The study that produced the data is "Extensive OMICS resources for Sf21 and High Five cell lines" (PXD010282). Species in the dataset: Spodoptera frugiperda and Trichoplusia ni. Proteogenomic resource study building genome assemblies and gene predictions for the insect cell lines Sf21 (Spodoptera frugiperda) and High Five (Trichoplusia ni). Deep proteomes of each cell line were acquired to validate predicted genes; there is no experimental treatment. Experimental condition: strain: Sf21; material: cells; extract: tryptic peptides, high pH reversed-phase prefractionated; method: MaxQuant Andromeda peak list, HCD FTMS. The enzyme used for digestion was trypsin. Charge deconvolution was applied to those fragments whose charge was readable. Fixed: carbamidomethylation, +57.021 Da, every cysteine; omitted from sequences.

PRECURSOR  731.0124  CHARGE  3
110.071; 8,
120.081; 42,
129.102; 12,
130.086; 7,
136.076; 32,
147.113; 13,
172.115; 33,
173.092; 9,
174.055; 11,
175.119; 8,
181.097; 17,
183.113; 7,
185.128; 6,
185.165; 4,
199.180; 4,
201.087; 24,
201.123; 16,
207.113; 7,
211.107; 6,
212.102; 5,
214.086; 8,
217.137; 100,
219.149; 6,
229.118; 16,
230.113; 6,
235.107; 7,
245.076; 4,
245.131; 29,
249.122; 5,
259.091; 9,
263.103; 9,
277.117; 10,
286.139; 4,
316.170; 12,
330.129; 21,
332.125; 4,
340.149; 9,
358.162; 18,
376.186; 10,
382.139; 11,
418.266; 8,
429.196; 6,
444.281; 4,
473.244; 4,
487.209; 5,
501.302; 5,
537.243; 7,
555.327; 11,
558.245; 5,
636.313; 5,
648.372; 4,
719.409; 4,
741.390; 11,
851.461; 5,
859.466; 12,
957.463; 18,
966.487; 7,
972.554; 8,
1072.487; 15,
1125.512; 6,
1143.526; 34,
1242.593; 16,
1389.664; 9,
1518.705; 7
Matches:
1. MLAEEVEFVADSEGEHGTLK [99%]
Monoisotopic mass: 2190.0151 Da
Error: +0.1 ppm
Matched intensity: 67%
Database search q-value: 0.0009
From protein: Pre-rRNA-processing protein TSR1 homolog (LOC118262148, A0A9R0E2N4)
Protein's organism: Spodoptera frugiperda
Neutral mass: 2190.015 Da
Specificity: one end was not made by the enzyme
Order not shown by the fragments: M1-L2, E4-V6, S12-E13, G14-E15, G17-L19
Marked peaks:
m/z 110.07: immonium H
m/z 120.08: immonium F
m/z 129.10: y1-H2O
m/z 130.09: y1-NH3
m/z 147.11: y1
m/z 173.09: internal-AE-CO
m/z 185.13: internal-LA
m/z 201.09: internal-AE
m/z 201.12: y4-NH3 2+
m/z 211.11: internal-EV-H2O
m/z 217.14: a2
m/z 229.12: internal-EV
m/z 245.13: b2
m/z 249.12: internal-EF-CO
m/z 259.09: internal-EE
m/z 277.12: internal-EF
m/z 286.14: internal-VAD
m/z 316.17: b3
m/z 330.13: internal-AEE
m/z 340.15: internal-EEV-H2O
m/z 358.16: internal-EEV
m/z 376.19: internal-VEF
m/z 418.27: y4
m/z 429.20: internal-AEEV
m/z 555.33: y5
m/z 741.39: y7
m/z 957.46: y9
m/z 1072.49: y10
m/z 1125.51: y11-H2O
m/z 1143.53: y11
m/z 1242.59: y12
m/z 1389.66: y13
m/z 1518.71: y14